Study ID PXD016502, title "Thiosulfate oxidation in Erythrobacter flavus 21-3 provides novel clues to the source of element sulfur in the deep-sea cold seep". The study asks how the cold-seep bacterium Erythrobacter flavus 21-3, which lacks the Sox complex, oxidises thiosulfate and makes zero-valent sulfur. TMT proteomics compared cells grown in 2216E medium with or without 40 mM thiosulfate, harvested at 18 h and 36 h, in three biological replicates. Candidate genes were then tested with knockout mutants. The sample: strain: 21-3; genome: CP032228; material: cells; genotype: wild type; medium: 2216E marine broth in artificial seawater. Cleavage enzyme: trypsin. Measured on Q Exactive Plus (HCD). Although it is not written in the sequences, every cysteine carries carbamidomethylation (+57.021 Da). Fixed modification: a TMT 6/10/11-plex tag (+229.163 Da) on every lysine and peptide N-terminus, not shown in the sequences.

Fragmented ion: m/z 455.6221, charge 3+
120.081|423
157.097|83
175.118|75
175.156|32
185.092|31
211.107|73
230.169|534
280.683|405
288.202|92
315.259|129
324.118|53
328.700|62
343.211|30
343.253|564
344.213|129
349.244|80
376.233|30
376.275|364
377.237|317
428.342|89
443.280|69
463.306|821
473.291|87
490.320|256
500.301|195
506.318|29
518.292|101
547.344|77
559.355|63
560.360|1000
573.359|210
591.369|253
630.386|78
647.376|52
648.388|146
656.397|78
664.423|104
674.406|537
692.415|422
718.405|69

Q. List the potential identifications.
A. FLTTIPSK, very high, 99%

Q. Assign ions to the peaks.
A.
ion	m/z
y1	376.275
y2	463.306
y3	560.360
y3 2+	280.683
b1	377.237
b2	490.320
b3	591.369
b4	692.415
b3-H2O	573.359
b4-H2O	674.406
a1	349.244
a4	664.423
PS-CO internal	157.097
PS internal	185.092
Imm-F	120.081
cleaved tag	230.169